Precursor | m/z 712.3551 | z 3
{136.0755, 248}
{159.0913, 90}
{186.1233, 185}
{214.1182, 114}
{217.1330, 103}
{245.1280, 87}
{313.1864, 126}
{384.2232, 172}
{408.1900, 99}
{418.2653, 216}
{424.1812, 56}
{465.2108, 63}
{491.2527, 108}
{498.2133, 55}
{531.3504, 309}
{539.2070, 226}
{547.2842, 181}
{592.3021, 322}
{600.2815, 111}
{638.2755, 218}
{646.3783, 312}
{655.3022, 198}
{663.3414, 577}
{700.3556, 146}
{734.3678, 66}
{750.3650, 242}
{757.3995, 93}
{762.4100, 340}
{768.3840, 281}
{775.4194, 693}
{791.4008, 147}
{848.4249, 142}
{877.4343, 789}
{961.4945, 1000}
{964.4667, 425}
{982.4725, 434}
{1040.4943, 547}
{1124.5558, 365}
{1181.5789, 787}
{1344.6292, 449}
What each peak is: {"y4": 491.2527, "y5 +T": 592.3021, "y6 +A": 663.3414, "y7 +V": 762.4100, "y8 +D": 877.4343, "y9 +Y": 1040.4943, "b7": 655.3022, "b8 +L": 768.3840, "b10 +VD": 982.4725, "b5-NH3": 424.1812, "b6-NH3": 539.2070, "b7-NH3": 638.2755, "b10-H2O": 964.4667, "imm Y": 136.0755}
Sequence: QPSGADVLVDLYDVATTSQR (high, 90%)
Modified residues: none
Calculated mass: 2134.0542 Da
Matched intensity: 43%
Bond coverage: 9 of 19
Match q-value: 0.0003
Protein match: PUM-HD domain-containing protein (PPAR00522_LOCUS12425, A0A7S0V379)
Location: 154-173
Residues the ladder does not order: Q1-V7, V9-D10, T17-R20

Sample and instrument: The origin of the sample is Polytomella sp. SAG 198.80. Recorded for this sample: strain: SAG 198.80; material: cells; medium: HBP medium with butyrate (1 gC/L); time: exponential growth phase. The enzyme used for digestion was trypsin. Measurements were performed with Q Exactive HF as the instrument.